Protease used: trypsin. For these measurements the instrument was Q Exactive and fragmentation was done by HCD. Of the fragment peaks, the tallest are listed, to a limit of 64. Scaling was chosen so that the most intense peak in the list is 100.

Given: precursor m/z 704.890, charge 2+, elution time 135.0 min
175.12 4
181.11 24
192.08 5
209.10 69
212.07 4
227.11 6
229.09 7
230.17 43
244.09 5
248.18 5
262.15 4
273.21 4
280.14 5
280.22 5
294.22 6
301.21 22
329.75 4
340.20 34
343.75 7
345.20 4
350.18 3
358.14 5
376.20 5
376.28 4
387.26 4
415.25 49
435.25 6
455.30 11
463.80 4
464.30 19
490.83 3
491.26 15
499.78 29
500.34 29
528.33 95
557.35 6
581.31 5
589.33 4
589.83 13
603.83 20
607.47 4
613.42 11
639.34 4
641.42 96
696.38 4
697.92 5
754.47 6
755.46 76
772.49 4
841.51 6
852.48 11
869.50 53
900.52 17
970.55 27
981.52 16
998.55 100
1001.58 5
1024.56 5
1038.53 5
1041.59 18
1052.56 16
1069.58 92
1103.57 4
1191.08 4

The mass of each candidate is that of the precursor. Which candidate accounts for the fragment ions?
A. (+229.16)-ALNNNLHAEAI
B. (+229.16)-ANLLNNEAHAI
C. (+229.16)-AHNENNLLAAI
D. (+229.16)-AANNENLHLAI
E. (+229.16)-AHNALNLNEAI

Choice B, (+229.16)-ANLLNNEAHAI.

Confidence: 99%
Ions assigned: {"340.20": "y3", "301.21": "b1", "415.25": "b2", "528.33": "b3", "641.42": "b4", "755.46": "b5", "869.50": "b6", "998.55": "b7", "1069.58": "b8", "603.83": "b9^2", "639.34": "b10^2", "852.48": "b6-NH3", "981.52": "b7-NH3", "1052.56": "b8-NH3", "273.21": "a1", "387.26": "a2", "500.34": "a3", "613.42": "a4", "841.51": "a6", "970.55": "a7", "1041.59": "a8", "696.38": "parent-NH3^2", "181.11": "internal-AH-CO", "209.10": "internal-AH", "229.09": "internal-NN", "244.09": "internal-NE", "280.14": "internal-AHA", "358.14": "internal-NNE", "230.17": "whole tag"}